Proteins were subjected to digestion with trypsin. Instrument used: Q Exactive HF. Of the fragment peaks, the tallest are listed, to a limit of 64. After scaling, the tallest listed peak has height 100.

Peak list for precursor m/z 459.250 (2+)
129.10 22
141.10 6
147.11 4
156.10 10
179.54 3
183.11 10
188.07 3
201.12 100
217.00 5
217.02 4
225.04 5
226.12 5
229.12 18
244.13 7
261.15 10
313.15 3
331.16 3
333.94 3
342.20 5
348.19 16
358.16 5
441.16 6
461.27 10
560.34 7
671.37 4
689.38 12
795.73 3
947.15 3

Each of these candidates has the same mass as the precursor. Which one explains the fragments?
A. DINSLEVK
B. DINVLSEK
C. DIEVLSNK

Choose C, DIEVLSNK. Tally of matched b and y ions: 3 for A, 3 for B and 8 for C.

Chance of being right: 0.99
Explained peaks: y1 (147.11), y2 (261.15), y3 (348.19), y4 (461.27), y5 (560.34), y6 (689.38), b2 (229.12), b3 (358.16), y1-H2O (129.10), y2-NH3 (244.13), y3-NH3 (331.16), y6-H2O (671.37), a2 (201.12), int IEV (342.20)